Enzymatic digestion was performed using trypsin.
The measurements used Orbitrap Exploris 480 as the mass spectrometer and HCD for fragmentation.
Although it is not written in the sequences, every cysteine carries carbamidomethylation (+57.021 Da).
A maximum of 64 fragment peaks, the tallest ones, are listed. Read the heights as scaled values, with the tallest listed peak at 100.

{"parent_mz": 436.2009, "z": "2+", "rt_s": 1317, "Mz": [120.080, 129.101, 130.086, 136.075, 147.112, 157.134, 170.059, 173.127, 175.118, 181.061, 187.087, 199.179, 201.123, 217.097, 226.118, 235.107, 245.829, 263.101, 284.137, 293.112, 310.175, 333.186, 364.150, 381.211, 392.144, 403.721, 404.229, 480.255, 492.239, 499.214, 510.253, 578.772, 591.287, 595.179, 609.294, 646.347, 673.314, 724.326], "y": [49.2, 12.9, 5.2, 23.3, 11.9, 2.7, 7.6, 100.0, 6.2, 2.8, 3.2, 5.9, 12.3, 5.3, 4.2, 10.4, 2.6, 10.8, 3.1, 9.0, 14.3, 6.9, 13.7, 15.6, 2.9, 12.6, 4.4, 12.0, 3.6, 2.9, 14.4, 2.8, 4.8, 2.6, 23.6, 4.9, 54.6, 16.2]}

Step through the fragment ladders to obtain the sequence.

For precursor m/z 436.2009 and charge 2+: neutral mass 870.387 Da.

Stepping through the y ions from the C-terminus, beginning from water plus a proton (19.018):
y1 175.118: +156.100 = R
y3 333.186: +158.068 = a gap consistent with A + S, or G + T
y4 480.255: +147.069 = F
y5 609.294: +129.039 = E
y6 724.326: +115.032 = D
Last y -> MH+ (whole peptide): 147.07 = F

In the b series, reading runs from the N-terminus and begins at a proton (1.007):
b2 263.101: +262.094 = a gap consistent with D + F, or M + M
b3 392.144: +129.043 = E

Result: FDEF<158.068>R, incomplete where a mass is shown.

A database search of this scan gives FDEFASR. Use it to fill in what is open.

AS weighs 158.069, for the gap of 158.068.
Calculated mass 870.387 Da; observed 870.387 Da.

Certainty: firm
Fragment annotation: F immonium (120.080), y1 (175.118), a2 (235.107), b2 (263.101), y3 (333.186), a3 (364.150), b3 (392.144), y4 (480.255), y5-H2O (591.287), y5 (609.294), y6 (724.326)